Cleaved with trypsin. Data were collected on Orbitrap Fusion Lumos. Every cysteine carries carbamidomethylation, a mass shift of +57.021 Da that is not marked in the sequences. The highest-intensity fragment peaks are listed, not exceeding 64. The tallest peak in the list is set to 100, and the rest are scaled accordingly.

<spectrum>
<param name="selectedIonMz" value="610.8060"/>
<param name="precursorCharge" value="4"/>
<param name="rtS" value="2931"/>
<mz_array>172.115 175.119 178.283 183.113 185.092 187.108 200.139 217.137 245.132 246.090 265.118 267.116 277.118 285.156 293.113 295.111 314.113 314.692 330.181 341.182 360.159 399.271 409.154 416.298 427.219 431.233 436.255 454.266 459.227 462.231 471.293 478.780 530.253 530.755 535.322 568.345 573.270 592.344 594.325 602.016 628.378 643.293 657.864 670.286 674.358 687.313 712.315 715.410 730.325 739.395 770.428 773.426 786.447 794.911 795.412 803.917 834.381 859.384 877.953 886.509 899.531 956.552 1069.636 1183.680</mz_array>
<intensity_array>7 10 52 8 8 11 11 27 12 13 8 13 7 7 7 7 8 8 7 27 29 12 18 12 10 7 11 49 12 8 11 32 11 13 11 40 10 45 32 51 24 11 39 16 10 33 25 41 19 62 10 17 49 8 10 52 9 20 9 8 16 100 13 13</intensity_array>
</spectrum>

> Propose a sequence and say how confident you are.
MLDVNNFEYMNIGLASPDKIR
Match confidence: 99%
Not ruled out: none in contention

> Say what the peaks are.
175.119 y1; 185.092 internal-SP; 200.139 y3-NH3 2+; 217.137 a2; 245.132 b2; 246.090 internal-MN; 265.118 internal-EY-CO; 267.116 internal-YM-CO; 277.118 internal-FE; 285.156 internal-NIG; 293.113 internal-EY; 295.111 internal-YM; 314.692 y5 2+; 341.182 internal-PDK; 360.159 b3; 399.271 y3-NH3; 409.154 internal-YMN; 416.298 y3; 431.233 a4; 454.266 internal-PDKI; 459.227 b4; 478.780 y9 2+; 535.322 y10 2+; 573.270 b5; 592.344 y11 2+; 628.378 y5; 657.864 y12 2+; 670.286 b6-NH3; 687.313 b6; 715.410 y6; 739.395 y13 2+; 786.447 y7; 794.911 y14-H2O 2+; 795.412 y14-H2O 2+ iso1; 803.917 y14 2+; 834.381 b7; 899.531 y8; 956.552 y9; 1069.636 y10; 1183.680 y11

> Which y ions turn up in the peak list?
y1, y3, y5, y6, y7, y8, y9, y10, y11, y12, y13 and y14.

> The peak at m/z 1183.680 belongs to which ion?
Peak at m/z 1183.680, assigned y11: the last 11 residues (NIGLASPDKIR), charge 1+.